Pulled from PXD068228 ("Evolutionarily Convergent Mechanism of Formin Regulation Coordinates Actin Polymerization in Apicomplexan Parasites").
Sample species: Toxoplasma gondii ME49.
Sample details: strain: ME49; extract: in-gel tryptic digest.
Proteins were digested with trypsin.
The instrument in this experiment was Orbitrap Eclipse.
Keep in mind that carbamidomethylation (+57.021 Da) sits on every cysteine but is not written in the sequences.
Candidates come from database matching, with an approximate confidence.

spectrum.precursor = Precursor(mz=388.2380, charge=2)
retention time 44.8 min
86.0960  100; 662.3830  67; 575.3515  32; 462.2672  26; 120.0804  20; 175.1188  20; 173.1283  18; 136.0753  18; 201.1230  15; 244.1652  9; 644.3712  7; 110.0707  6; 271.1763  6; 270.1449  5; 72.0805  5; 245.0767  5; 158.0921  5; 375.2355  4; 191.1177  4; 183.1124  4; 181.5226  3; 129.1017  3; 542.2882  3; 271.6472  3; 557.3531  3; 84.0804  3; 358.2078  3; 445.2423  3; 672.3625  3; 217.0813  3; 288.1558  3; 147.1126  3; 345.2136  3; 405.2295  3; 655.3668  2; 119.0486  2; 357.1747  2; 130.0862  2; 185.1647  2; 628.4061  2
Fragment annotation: immonium L/I (86.0960), y1-NH3 (158.0921), a2 (173.1283), y1 (175.1188), b2-H2O (183.1124), b2 (201.1230), int SLS-H2O (270.1449), y2-NH3 (271.1763), int SLS (288.1558), y3-NH3 (358.2078), y3 (375.2355), y4-NH3 (445.2423), y4 (462.2672), y5 (575.3515), y6-H2O (644.3712), y6 (662.3830)
Proposed peptide: ISLSSLR (prob. 50%); alternatively LSLSSLR (prob. 50%)
I/L variants: identical fragment masses.